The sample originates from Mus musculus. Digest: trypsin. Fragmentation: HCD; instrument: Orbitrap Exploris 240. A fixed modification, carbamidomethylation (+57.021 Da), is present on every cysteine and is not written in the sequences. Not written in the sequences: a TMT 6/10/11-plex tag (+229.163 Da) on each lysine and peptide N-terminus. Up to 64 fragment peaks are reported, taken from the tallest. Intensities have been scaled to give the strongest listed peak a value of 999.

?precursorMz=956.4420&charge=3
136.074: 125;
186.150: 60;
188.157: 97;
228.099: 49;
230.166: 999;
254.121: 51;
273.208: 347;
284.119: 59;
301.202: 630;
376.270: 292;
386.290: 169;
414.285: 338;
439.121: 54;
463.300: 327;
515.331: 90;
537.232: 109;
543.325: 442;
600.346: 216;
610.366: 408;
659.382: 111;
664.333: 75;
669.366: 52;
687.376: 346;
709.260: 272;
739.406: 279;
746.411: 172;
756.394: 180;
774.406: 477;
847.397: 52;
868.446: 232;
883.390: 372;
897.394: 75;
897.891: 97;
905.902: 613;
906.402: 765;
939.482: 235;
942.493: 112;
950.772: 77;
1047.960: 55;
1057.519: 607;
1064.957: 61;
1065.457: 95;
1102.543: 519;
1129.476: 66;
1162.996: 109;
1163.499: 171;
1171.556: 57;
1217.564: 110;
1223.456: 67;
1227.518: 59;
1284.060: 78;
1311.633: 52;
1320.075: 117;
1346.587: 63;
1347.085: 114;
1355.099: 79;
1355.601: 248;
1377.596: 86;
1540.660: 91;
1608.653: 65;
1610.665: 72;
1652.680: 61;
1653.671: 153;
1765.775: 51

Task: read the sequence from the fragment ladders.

With m/z 956.4420 and charge 3+, the precursor has a neutral mass of 2866.304 Da.

y ions, from the C-terminus, starting at water plus a proton (19.018):
y1 376.270: +357.252 = K(+229.16)
y2 463.300: +87.030 = S
y3 610.366: +147.066 = F
y4 739.406: +129.040 = E
y5 868.446: +129.040 = E
y6 939.482: +71.036 = A
y7 1102.543: +163.061 = Y
y8 1217.564: +115.021 = D
y9 1377.596: +160.032 = C(+57.02)
y10 1540.660: +163.064 = Y
Interval from the last y ion to the full peptide (MH+): 1326.65 = a gap, left open

Series: b; read from: N-terminus; start: a proton (1.007):
b1 301.202: +300.195 = A with the terminal +229.16
b2 414.285: +113.083 = L/I
b3 543.325: +129.040 = E
b4 600.346: +57.021 = G
b5 687.376: +87.030 = S
b6 774.406: +87.030 = S
b8 942.493: +168.087 = a gap that could be A + P
b9 1057.519: +115.026 = D
b10 1171.556: +114.037 = N
b(n) 1765.775: +594.219 = a gap, left open

From b 1171.556, y 1540.660 and the neutral mass: 156.10 = R

Combined: ALEGSS<168.087>DNRYCDYAEEFSK. These steps give only the mass of each gap. Mass does not tell L from I, so L stands for either.

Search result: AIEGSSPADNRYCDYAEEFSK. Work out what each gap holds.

168.087 = PA (calculated 168.090)
Whole peptide: calculated 2866.349 Da, measured 2866.304.

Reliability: very strong, 99%
Labelled peaks: immonium Y = 136.074, intact tag = 230.166, a1 = 273.208, int PAD = 284.119, b1 = 301.202, y1 = 376.270, a2 = 386.290, b2 = 414.285, int YCD = 439.121, y2 = 463.300, a3 = 515.331, b3 = 543.325, b4 = 600.346, y3 = 610.366, a5 = 659.382, b11^2 = 664.333, b5-18 = 669.366, b5 = 687.376, y4 = 739.406, a6 = 746.411, b6-18 = 756.394, b6 = 774.406, y5 = 868.446, b14^2 = 883.390, y12-17^2 = 897.394, y12-17^2+i = 897.891, y12^2 = 905.902, y12^2+i = 906.402, y6 = 939.482, b8 = 942.493, p-17^3 = 950.772, b9 = 1057.519, b17^2 = 1064.957, b17^2+i = 1065.457, y7 = 1102.543, b18^2 = 1129.476, y18^2 = 1162.996, y18^2+i = 1163.499, b10 = 1171.556, y8 = 1217.564, y19^2 = 1227.518, y20^2 = 1284.060, y9 = 1377.596, y10 = 1540.660, b14 = 1765.775